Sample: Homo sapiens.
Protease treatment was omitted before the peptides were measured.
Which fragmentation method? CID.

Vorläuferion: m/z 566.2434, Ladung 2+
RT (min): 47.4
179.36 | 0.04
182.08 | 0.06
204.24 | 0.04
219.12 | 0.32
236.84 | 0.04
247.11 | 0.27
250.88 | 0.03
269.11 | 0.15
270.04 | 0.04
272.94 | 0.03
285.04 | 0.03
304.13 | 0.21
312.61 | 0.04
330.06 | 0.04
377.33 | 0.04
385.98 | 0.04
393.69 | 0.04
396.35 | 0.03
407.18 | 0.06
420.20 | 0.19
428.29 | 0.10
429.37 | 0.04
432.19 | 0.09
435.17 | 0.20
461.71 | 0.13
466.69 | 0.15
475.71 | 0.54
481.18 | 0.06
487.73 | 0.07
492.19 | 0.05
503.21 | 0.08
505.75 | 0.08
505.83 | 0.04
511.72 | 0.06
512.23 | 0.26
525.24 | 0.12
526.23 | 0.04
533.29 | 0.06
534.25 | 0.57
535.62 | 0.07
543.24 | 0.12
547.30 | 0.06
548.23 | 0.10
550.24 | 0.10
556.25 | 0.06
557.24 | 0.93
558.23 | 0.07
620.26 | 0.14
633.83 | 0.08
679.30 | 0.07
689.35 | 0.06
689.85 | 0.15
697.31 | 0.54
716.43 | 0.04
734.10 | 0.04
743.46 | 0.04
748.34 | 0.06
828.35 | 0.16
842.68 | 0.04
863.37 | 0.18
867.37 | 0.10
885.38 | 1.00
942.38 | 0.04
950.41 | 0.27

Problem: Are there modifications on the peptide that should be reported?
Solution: Yes, the peptide carries oxidation on M1.

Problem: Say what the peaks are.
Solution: 269.11 is y2, 512.23 is y4, 697.31 is y6, 828.35 is y7, 885.38 is y8, 247.11 is b2, 304.13 is b3, 435.17 is b4, 492.19 is b5, 620.26 is b6, 863.37 is b8, 432.19 is b8²⁺, 950.41 is b9, 475.71 is b9²⁺, 679.30 is y6-H2O, 867.37 is y8-H2O, 556.25 is b6-CH4SO, 466.69 is b9-H2O²⁺, 219.12 is a2, 534.25 is parent-CH4SO²⁺, 557.24 is parent-H2O²⁺

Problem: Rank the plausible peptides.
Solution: M[Oxidation]VGMGQKDSY
Certainty: 0.99

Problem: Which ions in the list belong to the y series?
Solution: y2, y4, y6, y7 and y8.

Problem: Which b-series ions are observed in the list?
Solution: b2, b3, b4, b5, b6, b8 and b9.

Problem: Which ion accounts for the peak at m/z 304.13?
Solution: m/z 304.13, ion b3, the first 3 residues (MVG), charge 1+.